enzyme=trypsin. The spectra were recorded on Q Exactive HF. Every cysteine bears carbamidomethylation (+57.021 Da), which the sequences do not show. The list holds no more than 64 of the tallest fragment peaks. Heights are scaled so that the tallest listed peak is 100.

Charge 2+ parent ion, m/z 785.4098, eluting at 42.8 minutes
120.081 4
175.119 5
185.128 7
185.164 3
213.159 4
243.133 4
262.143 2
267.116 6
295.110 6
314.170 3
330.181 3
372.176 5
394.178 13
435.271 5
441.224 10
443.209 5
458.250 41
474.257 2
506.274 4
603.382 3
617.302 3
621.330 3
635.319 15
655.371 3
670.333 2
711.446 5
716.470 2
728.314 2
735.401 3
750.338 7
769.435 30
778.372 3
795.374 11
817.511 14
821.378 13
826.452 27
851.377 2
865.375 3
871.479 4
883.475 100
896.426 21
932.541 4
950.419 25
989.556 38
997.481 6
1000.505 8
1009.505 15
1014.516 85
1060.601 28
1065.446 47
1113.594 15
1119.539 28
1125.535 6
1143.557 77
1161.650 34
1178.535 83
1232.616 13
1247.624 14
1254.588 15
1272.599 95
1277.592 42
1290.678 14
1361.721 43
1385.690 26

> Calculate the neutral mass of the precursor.
1568.805 Da, obtained as 2 × (m/z − 1.00728).

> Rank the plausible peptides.
IAIEEMGGPTIPWR
Confidence in the match: almost certain, 99%

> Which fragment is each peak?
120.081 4 none
175.119 5 y1
185.128 7 b2
185.164 3 none
213.159 4 none
243.133 4 int(IE)
262.143 2 none
267.116 6 none
295.110 6 none
314.170 3 int(AIE)
330.181 3 none
372.176 5 int(IEE)
394.178 13 none
435.271 5 none
441.224 10 y3-NH3
443.209 5 none
458.250 41 y3
474.257 2 none
506.274 4 none
603.382 3 none
617.302 3 none
621.330 3 none
635.319 15 none
655.371 3 none
670.333 2 none
711.446 5 none
716.470 2 none
728.314 2 none
735.401 3 none
750.338 7 none
769.435 30 y6
778.372 3 none
795.374 11 none
817.511 14 none
821.378 13 none
826.452 27 y7
851.377 2 none
865.375 3 none
871.479 4 none
883.475 100 y8
896.426 21 none
932.541 4 none
950.419 25 none
989.556 38 none
997.481 6 y9-NH3
1000.505 8 none
1009.505 15 none
1014.516 85 y9
1060.601 28 none
1065.446 47 none
1113.594 15 none
1119.539 28 none
1125.535 6 none
1143.557 77 y10
1161.650 34 none
1178.535 83 none
1232.616 13 none
1247.624 14 none
1254.588 15 y11-H2O
1272.599 95 y11
1277.592 42 none
1290.678 14 none
1361.721 43 none
1385.690 26 y12
Apparently also in the isolation window: M(ox)FVLDEADEMLSR, 2+, precursor 786.36. Ions: 295.110 = b2, 394.178 = b3, 506.274 = y4, 635.319 = y5, 750.338 = y6, 821.378 = y7, 950.419 = y8, 1065.446 = y9, 1178.535 = y10